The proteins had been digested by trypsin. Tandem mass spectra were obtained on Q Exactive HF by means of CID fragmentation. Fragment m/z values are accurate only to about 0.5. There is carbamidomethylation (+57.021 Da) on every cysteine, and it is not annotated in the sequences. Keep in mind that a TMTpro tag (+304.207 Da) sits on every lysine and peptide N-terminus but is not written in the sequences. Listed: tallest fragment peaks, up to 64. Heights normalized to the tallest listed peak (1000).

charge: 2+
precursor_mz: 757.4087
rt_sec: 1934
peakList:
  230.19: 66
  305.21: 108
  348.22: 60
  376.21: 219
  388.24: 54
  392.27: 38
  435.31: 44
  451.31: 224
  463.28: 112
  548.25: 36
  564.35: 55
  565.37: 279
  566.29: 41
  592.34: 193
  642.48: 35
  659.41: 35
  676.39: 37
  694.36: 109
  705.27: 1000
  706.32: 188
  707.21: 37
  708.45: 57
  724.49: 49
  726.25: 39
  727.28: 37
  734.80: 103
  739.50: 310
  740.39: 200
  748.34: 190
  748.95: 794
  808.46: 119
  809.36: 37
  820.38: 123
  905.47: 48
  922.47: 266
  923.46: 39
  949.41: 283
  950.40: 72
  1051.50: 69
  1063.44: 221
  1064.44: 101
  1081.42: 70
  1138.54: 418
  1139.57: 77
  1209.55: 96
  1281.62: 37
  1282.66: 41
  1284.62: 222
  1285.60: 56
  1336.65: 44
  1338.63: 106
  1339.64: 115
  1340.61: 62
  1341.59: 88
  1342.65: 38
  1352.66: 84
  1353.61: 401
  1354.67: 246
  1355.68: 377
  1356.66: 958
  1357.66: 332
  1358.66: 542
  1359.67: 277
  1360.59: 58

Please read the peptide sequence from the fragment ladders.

The precursor, m/z 757.4087 with charge state 2+, has neutral mass 1512.803 Da.

y ions: C-terminus first, starting mass water plus a proton (19.018):
y1 451.31: +432.29 = K(+304.21)
y2 565.37: +114.06 = N
y3 694.36: +128.99 = E
y4 808.46: +114.10 = N
y5 922.47: +114.01 = N
y6 1051.50: +129.03 = E
y7 1138.54: +87.04 = S
What is left from the last y ion to MH+: 375.27 = A with the terminal +304.21

b ions in order from the N-terminus, measured from a proton (1.007):
b1 376.21: +375.20 = A with the terminal +304.21
b2 463.28: +87.07 = S
b3 592.34: +129.06 = E
b5 820.38: +228.04 = a gap that may be D + L/I, or E + V, or M + P, or N + N (this step gives no order)
b6 949.41: +129.03 = E
b7 1063.44: +114.03 = N
From the final b ion to the whole peptide (MH+ minus water): 432.36 = K(+304.21)

Peptide matched to the spectrum: ASENNENK, computed mass 1512.803 Da.

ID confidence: high
Peak assignments:
1138.54 y7+
949.41 b6+
565.37 y2+
922.47 y5+
451.31 y1+
1063.44 b7+
376.21 b1+
592.34 b3+
748.34 precursor-H2O++
820.38 b5+
808.46 y4+
463.28 b2+
694.36 y3+
1064.44 b7+ isotope
1139.57 y7+ isotope
950.40 b6+ isotope
1051.50 y6+
348.22 a1+
564.35 a3+
905.47 y5-NH3+
435.31 a2+
566.29 y2+ isotope
923.46 y5+ isotope
809.36 y4+ isotope
676.39 y3-H2O+
548.25 y2-NH3+